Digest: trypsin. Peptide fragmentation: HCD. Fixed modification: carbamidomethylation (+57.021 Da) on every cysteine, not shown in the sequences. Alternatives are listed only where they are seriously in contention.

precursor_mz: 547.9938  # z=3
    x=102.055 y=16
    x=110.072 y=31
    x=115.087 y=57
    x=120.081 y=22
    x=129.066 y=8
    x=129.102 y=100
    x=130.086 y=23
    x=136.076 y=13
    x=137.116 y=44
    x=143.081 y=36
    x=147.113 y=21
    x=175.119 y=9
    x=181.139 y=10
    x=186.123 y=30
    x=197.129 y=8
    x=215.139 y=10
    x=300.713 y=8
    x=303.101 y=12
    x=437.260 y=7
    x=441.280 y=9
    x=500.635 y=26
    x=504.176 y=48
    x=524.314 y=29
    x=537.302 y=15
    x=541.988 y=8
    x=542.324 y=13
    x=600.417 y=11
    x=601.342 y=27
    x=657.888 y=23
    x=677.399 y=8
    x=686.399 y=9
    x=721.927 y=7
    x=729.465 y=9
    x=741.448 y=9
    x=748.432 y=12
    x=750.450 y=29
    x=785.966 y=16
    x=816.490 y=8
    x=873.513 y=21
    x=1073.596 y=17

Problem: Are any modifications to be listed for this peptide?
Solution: No, none.

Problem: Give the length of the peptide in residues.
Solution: A total of 16 residues.

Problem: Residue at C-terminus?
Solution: That is lysine (K).

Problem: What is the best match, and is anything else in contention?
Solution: AAGKLKAEGSEIRLAK
Chance of being right: 99%

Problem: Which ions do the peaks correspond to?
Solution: 147.11 (y1), 600.42 (y5), 300.71 (y5++), 729.47 (y6), 816.49 (y7), 873.51 (y8), 437.26 (y8++), 1073.60 (y10), 537.30 (y10++), 601.34 (y11++), 657.89 (y12++), 721.93 (y13++), 750.45 (y14++), 500.64 (y14+++), 785.97 (y15++), 524.31 (y15+++), 143.08 (b2), 441.28 (b5), 748.43 (b15++), 129.10 (y1-H2O), 130.09 (y1-NH3), 741.45 (y14-H2O++), 115.09 (a2), 541.99 (precursor-H2O+++), 542.32 (precursor-NH3+++), 129.07 (internal AG), 186.12 (internal GK), 102.06 (imm(E))